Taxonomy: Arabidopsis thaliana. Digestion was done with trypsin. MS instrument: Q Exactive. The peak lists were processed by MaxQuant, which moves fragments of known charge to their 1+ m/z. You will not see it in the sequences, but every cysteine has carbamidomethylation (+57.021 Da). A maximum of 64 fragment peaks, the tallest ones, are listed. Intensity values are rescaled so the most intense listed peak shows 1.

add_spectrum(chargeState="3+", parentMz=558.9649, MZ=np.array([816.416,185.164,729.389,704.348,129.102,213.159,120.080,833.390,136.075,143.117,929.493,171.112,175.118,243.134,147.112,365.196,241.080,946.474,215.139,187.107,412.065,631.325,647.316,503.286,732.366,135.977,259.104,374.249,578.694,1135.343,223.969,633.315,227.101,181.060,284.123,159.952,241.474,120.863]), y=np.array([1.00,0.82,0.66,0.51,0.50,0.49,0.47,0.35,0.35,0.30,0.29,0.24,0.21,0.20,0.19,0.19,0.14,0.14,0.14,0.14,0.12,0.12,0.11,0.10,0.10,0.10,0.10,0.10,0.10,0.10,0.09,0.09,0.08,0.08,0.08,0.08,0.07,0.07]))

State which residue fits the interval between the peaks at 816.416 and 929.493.
The two peaks differ by 113.077; this matches leucine or isoleucine (L/I), residue mass 113.084.

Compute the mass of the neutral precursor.
1673.873 Da, obtained as 3 × (m/z − 1.00728).

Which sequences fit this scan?
VISNGFQISPEEARK (prob. 0.99)

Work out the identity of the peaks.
{"immonium F": 120.080, "y1-H2O": 129.102, "y1": 147.112, "a2": 185.164, "b2": 213.159, "int(PE)": 227.101, "int(SNG)": 259.104, "y6^2+": 365.196, "y3": 374.249, "y4": 503.286, "y11^2+": 631.325, "y6": 729.389, "y7": 816.416, "y8": 929.493}

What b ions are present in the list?
b2.

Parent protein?
12S seed storage protein CRC (CRC, Q96318), residues 482 to 496; it is shared, with other genes numbering 2.

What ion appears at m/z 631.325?
Ion: y11^2+. m/z: 631.325. Corresponds to the last 11 residues (GFQISPEEARK), charge 2+.

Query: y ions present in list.
y1, y3, y4, y6, y7, y8 and y11.